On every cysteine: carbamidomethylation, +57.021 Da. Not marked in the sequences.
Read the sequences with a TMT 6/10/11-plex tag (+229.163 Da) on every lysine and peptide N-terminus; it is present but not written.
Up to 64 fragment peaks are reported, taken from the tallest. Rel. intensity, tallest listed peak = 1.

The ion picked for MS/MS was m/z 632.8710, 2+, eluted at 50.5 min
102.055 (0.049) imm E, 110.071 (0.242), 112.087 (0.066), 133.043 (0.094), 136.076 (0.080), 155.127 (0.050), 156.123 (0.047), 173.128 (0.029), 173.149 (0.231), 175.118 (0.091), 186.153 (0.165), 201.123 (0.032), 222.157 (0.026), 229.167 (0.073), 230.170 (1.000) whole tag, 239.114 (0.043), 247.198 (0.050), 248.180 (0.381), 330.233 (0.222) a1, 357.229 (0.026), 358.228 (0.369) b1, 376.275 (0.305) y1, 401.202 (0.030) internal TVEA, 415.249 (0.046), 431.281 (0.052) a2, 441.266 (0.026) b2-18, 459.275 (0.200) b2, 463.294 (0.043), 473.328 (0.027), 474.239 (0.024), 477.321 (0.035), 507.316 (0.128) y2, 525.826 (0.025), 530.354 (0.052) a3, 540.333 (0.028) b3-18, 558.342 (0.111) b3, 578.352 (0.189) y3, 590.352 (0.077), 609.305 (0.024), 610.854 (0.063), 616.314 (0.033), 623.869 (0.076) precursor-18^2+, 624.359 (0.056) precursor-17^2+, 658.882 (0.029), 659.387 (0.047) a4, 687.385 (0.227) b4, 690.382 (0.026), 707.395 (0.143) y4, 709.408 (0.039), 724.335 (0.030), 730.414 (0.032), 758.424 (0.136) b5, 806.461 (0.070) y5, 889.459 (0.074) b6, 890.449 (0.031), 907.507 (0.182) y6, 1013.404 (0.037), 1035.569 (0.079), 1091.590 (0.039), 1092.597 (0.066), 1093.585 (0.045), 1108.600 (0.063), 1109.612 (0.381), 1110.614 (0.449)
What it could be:
1. QTVEAMK: 0.99
Modified residues: only the fixed ones | Formula: C49[13C]8H99N11[15N]2O16S | Bond coverage: 6 of 6 | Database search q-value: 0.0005 | From protein: Inter-alpha-trypsin inhibitor heavy chain 2 (ITIH2, A0AAA9RW75) | Residues: 401-407 | Species: Bos taurus

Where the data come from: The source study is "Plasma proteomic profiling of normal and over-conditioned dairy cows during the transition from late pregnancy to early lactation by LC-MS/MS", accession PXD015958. Organism of origin: Bos taurus. Conditions of this sample: strain: Holstein; material: blood plasma. The protease here was trypsin. The experiment used Q Exactive Plus as its mass spectrometer.